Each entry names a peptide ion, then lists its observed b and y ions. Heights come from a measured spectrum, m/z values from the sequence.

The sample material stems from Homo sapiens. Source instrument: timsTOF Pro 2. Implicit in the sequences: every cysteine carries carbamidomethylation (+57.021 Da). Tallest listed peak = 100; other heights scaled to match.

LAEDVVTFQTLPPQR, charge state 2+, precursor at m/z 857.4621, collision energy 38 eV
BEGIN PEAKS
1. [314.171 41] <b(3)>
2. [400.230 49] <y(3)>
3. [429.198 37] <b(4)>
4. [497.283 100] <y(4)>
5. [528.266 75] <b(5)>
6. [610.367 20] <y(5)>
7. [627.335 22] <b(6)>
8. [711.415 29] <y(6)>
9. [728.383 49] <b(7)>
10. [839.473 22] <y(7)>
11. [875.451 35] <b(8)>
12. [986.542 22] <y(8)>
13. [1003.509 34] <b(9)>
14. [1087.589 38] <y(9)>
15. [1104.557 26] <b(10)>
16. [1186.658 30] <y(10)>
17. [1217.641 10] <b(11)>
18. [1400.753 21] <y(12)>
19. [1529.796 21] <y(13)>
END PEAKS

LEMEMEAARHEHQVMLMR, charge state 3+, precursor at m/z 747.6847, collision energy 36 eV
BEGIN PEAKS
1. [243.134 25] <b(2)>
2. [306.159 54] <y(2)>
3. [374.174 39] <b(3)>
4. [457.739 29] <y(7)(2+)>
5. [503.217 27] <b(4)>
6. [522.260 48] <y(8)(2+)>
7. [550.284 43] <y(4)>
8. [634.258 18] <b(5)>
9. [649.352 36] <y(5)>
10. [668.840 44] <y(10)(2+)>
11. [704.358 28] <y(11)(2+)>
12. [732.822 100] <b(12)(2+)>
13. [739.877 71] <y(12)(2+)>
14. [777.411 24] <y(6)>
15. [796.851 35] <b(13)(2+)>
16. [804.398 23] <y(13)(2+)>
17. [834.337 24] <b(7)>
18. [869.919 51] <y(14)(2+)>
19. [914.470 39] <y(7)>
20. [934.440 40] <y(15)(2+)>
21. [999.960 37] <y(16)(2+)>
22. [1061.475 18] <b(9)>
23. [1064.481 36] <y(17)(2+)>
24. [1198.534 14] <b(10)>
25. [1327.577 24] <b(11)>
END PEAKS

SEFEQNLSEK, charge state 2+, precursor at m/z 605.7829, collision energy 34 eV
BEGIN PEAKS
1. [217.082 55] <b(2)>
2. [276.155 19] <y(2)>
3. [363.187 43] <y(3)>
4. [364.150 28] <b(3)>
5. [476.271 29] <y(4)>
6. [493.193 15] <b(4)>
7. [590.314 86] <y(5)>
8. [621.251 24] <b(5)>
9. [718.373 98] <y(6)>
10. [735.294 11] <b(6)>
11. [847.416 96] <y(7)>
12. [848.378 37] <b(7)>
13. [994.484 100] <y(8)>
14. [1064.453 4] <b(9)>
15. [1123.527 8] <y(9)>
END PEAKS

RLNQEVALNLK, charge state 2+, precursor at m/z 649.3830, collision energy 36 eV
BEGIN PEAKS
1. [260.197 85] <y(2)>
2. [270.192 52] <b(2)>
3. [374.240 38] <y(3)>
4. [384.235 59] <b(3)>
5. [487.324 58] <y(4)>
6. [512.294 50] <b(4)>
7. [558.361 9] <y(5)>
8. [641.337 42] <b(5)>
9. [657.429 94] <y(6)>
10. [740.405 48] <b(6)>
11. [811.442 100] <b(7)>
12. [924.526 41] <b(8)>
13. [1038.569 33] <b(9)>
14. [1151.653 17] <b(10)>
END PEAKS

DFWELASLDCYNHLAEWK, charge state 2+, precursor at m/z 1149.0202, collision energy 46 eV
BEGIN PEAKS
1. [333.192 42] <y(2)>
2. [449.182 42] <b(3)>
3. [462.235 100] <y(3)>
4. [578.225 68] <b(4)>
5. [646.356 18] <y(5)>
6. [691.309 21] <b(5)>
7. [762.346 17] <b(6)>
8. [783.415 81] <y(6)>
9. [849.378 42] <b(7)>
10. [1220.552 48] <y(9)>
11. [1335.579 73] <y(10)>
12. [1448.663 38] <y(11)>
13. [1535.695 25] <y(12)>
14. [1606.732 50] <y(13)>
15. [1651.685 24] <b(13)>
END PEAKS

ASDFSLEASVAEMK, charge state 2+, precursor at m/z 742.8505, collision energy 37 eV
BEGIN PEAKS
1. [274.103 100] <b(3)>
2. [278.153 44] <y(2)>
3. [421.172 63] <b(4)>
4. [478.233 75] <y(4)>
5. [508.204 32] <b(5)>
6. [577.301 17] <y(5)>
7. [621.288 30] <b(6)>
8. [664.333 40] <y(6)>
9. [735.371 49] <y(7)>
10. [750.330 17] <b(7)>
11. [821.368 31] <b(8)>
12. [864.413 68] <y(8)>
13. [977.497 82] <y(9)>
14. [1064.529 37] <y(10)>
15. [1211.598 8] <y(11)>
16. [1326.625 34] <y(12)>
END PEAKS

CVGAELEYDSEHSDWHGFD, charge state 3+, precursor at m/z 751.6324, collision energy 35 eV
BEGIN PEAKS
1. [260.106 48] <b(2)>
2. [317.128 25] <b(3)>
3. [338.135 46] <y(3)>
4. [388.165 48] <b(4)>
5. [475.194 100] <y(4)>
6. [500.699 29] <y(8)(2+)>
7. [517.208 24] <b(5)>
8. [608.736 50] <y(10)(2+)>
9. [630.292 32] <b(6)>
10. [661.273 24] <y(5)>
11. [666.250 56] <y(11)(2+)>
12. [747.781 72] <y(12)(2+)>
13. [776.300 28] <y(6)>
14. [812.303 30] <y(13)(2+)>
15. [863.332 30] <y(7)>
16. [868.845 14] <y(14)(2+)>
17. [933.366 71] <y(15)(2+)>
18. [958.381 17] <b(16)(2+)>
19. [968.885 41] <y(16)(2+)>
20. [986.892 35] <b(17)(2+)>
21. [997.395 11] <y(17)(2+)>
22. [1000.391 46] <y(8)>
23. [1046.930 46] <y(18)(2+)>
24. [1129.433 13] <y(9)>
25. [1216.465 27] <y(10)>
26. [1331.492 29] <y(11)>
27. [1477.590 27] <b(13)>
28. [1494.556 23] <y(12)>
29. [1623.598 13] <y(13)>
END PEAKS

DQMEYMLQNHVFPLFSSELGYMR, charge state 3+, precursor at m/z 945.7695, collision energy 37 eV
BEGIN PEAKS
1. [244.093 41] <b(2)>
2. [469.223 26] <y(3)>
3. [504.176 48] <b(4)>
4. [526.244 54] <y(4)>
5. [639.328 59] <y(5)>
6. [645.766 32] <b(10)(2+)>
7. [650.324 39] <y(11)(2+)>
8. [667.239 54] <b(5)>
9. [695.300 51] <b(11)(2+)>
10. [723.858 35] <y(12)(2+)>
11. [768.371 42] <y(6)>
12. [768.834 65] <b(12)(2+)>
13. [798.280 54] <b(6)>
14. [817.361 62] <b(13)(2+)>
15. [855.403 6] <y(7)>
16. [873.903 58] <b(14)(2+)>
17. [898.943 61] <y(15)(2+)>
18. [911.364 7] <b(7)>
19. [942.435 100] <y(8)>
20. [947.437 52] <b(15)(2+)>
21. [1019.514 36] <y(17)(2+)>
22. [1039.422 7] <b(8)>
23. [1085.035 55] <y(18)(2+)>
24. [1089.503 31] <y(9)>
25. [1166.566 40] <y(19)(2+)>
26. [1202.587 12] <y(10)>
27. [1231.088 42] <y(20)(2+)>
28. [1296.608 71] <y(21)(2+)>
29. [1299.640 19] <y(11)>
30. [1389.593 6] <b(11)>
31. [1446.709 41] <y(12)>
32. [1536.661 32] <b(12)>
END PEAKS

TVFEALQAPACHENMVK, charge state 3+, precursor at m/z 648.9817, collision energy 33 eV
BEGIN PEAKS
1. [491.265 60] <y(4)>
2. [543.247 100] <y(9)(2+)>
3. [620.307 35] <y(5)>
4. [699.337 71] <y(12)(2+)>
5. [734.855 84] <y(13)(2+)>
6. [757.366 65] <y(6)>
7. [872.911 78] <y(15)(2+)>
8. [1085.487 36] <y(9)>
9. [1156.524 64] <y(10)>
END PEAKS

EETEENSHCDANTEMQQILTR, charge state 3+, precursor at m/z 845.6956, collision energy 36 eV
BEGIN PEAKS
1. [259.092 68] <b(2)>
2. [276.167 26] <y(2)>
3. [360.140 50] <b(3)>
4. [389.251 76] <y(3)>
5. [445.250 60] <y(7)(2+)>
6. [502.335 76] <y(4)>
7. [509.771 90] <y(8)(2+)>
8. [617.316 51] <y(10)(2+)>
9. [630.393 88] <y(5)>
10. [651.731 83] <b(11)(2+)>
11. [708.752 69] <b(12)(2+)>
12. [732.268 55] <b(6)>
13. [758.452 78] <y(6)>
14. [759.276 21] <b(13)(2+)>
15. [823.797 79] <b(14)(2+)>
16. [889.492 88] <y(7)>
17. [902.409 50] <y(15)(2+)>
18. [959.431 73] <y(16)(2+)>
19. [1017.376 57] <b(17)(2+)>
20. [1018.535 100] <y(8)>
21. [1023.952 38] <y(17)(2+)>
22. [1073.918 52] <b(18)(2+)>
23. [1088.473 93] <y(18)(2+)>
24. [1119.583 41] <y(9)>
25. [1138.997 66] <y(19)(2+)>
26. [1233.626 25] <y(10)>
27. [1302.454 23] <b(11)>
28. [1304.663 36] <y(11)>
29. [1416.497 36] <b(12)>
30. [1419.690 33] <y(12)>
31. [1517.545 17] <b(13)>
END PEAKS

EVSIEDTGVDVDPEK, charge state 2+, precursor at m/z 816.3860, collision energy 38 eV
BEGIN PEAKS
1. [229.118 37] <b(2)>
2. [316.150 36] <b(3)>
3. [373.208 85] <y(3)>
4. [429.234 18] <b(4)>
5. [488.235 26] <y(4)>
6. [558.277 32] <b(5)>
7. [587.304 58] <y(5)>
8. [673.304 30] <b(6)>
9. [702.330 39] <y(6)>
10. [774.352 22] <b(7)>
11. [801.399 10] <y(7)>
12. [831.373 36] <b(8)>
13. [858.420 27] <y(8)>
14. [930.441 33] <b(9)>
15. [959.468 100] <y(9)>
16. [1074.495 55] <y(10)>
17. [1144.537 51] <b(11)>
18. [1203.538 21] <y(11)>
19. [1259.564 26] <b(12)>
20. [1403.654 13] <y(13)>
END PEAKS

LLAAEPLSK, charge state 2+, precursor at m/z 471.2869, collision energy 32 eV
BEGIN PEAKS
1. [227.175 74] <b(2)>
2. [234.145 23] <y(2)>
3. [298.213 46] <b(3)>
4. [347.229 42] <y(3)>
5. [444.282 100] <y(4)>
6. [573.324 9] <y(5)>
7. [644.361 43] <y(6)>
8. [715.398 49] <y(7)>
9. [828.483 5] <y(8)>
END PEAKS

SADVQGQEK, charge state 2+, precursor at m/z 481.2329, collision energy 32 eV
BEGIN PEAKS
1. [404.214 38] <y(3)>
2. [461.235 100] <y(4)>
3. [501.230 54] <b(5)>
4. [589.294 67] <y(5)>
5. [686.310 85] <b(7)>
END PEAKS

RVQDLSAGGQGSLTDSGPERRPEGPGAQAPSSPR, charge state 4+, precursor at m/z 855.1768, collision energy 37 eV
BEGIN PEAKS
1. [499.262 92] <b(4)>
2. [543.289 100] <y(5)>
3. [612.346 52] <b(5)>
4. [827.437 59] <b(8)>
5. [1006.493 89] <b(20)(2+)>
6. [1024.499 24] <y(20)(2+)>
7. [1024.517 67] <y(11)>
8. [1156.571 73] <b(12)>
9. [1250.612 49] <y(13)>
END PEAKS